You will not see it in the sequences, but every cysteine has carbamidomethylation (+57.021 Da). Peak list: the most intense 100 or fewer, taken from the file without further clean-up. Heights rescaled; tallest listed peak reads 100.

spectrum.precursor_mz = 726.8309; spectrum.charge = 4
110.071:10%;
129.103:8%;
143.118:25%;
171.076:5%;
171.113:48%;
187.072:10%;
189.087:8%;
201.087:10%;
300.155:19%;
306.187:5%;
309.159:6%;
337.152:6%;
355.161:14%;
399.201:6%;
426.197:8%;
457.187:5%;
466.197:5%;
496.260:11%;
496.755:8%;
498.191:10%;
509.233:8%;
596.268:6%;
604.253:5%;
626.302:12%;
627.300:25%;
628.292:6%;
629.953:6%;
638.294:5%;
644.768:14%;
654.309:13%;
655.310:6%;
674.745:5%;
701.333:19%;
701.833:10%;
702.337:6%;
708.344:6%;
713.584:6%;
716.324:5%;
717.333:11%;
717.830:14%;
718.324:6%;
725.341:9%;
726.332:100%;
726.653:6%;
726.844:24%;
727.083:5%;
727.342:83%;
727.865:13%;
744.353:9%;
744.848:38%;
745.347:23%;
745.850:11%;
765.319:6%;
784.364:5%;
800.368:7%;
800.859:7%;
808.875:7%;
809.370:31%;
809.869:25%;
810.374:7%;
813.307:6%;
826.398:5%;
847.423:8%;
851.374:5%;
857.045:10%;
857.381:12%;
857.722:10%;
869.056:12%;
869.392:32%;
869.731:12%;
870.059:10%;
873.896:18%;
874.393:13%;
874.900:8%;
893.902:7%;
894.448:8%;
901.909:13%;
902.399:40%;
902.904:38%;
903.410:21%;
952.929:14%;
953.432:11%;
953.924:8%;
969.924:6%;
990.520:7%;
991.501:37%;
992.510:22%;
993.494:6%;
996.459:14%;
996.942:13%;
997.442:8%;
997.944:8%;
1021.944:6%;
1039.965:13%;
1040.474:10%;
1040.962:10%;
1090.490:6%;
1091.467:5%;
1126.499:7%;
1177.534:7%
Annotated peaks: 399.201 is y3 +HN[Deamidated]K; 627.300 is y5 +PM; 894.448 is y8 +PAV; 991.501 is y9 +P; 496.260 is y9^2; 701.333 is y13^2; 744.848 is y14^2 +S; 809.370 is y15^2 +E; 873.896 is y16^2 +E; 902.399 is y17^2 +G; 952.929 is y18^2 +T; 996.459 is y19^2 +S; 1039.965 is y20^2 +S; 1090.490 is y21^2 +T; 869.056 is y26^3; 171.113 is b2 +VA; 300.155 is b3 +E; 654.309 is b7; 826.398 is b9 +AT; 129.103 is y1-H2O; 800.368 is y15-H2O^2; 800.859 is y15-NH3^2; 893.902 is y17-NH3^2; 996.942 is b21-H2O^2; 143.118 is a2; 171.076 is TS-H2O internal; 187.072 is GE internal; 189.087 is TS internal; 201.087 is AE internal; 355.161 is AEPG internal; 426.197 is PGAEA internal; 110.071 is immonium H; 655.310 is b7 13C; 701.833 is y13^2 13C; 702.337 is y13^2 13C2; 745.347 is y14^2 13C; 745.850 is y14^2 13C2; 809.869 is y15^2 13C; 810.374 is y15^2 13C2; 869.392 is y26^3 13C; 869.731 is y26^3 13C2; 870.059 is y26^3 13C3; 874.393 is y16^2 13C; 874.900 is y16^2 13C2; 902.904 is y17^2 13C; 903.410 is y17^2 13C2; 953.432 is y18^2 13C; 992.510 is y9 13C; 997.442 is b21-H2O^2 13C; 997.944 is b21-H2O^2 13C2; 1040.474 is y20^2 13C
Best hit: VAEPGAEATSSTGEESGSEHPPAVPMHN[Deamidated]K
Estimated confidence: 90%
Other candidates: none found
Formula: C120H186N34O48S
Calculated monoisotopic mass: 2903.2879 Da
Mass error: +2.3 ppm
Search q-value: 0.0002
Neutral mass: 2903.294 Da

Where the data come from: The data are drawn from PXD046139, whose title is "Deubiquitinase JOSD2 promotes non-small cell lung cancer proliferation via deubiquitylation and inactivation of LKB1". Taxon: Homo sapiens. Conditions of this sample: material: cell lysate affinity pull-down. Cleaved with trypsin. Tandem mass spectra were obtained on Q Exactive Plus by means of HCD fragmentation.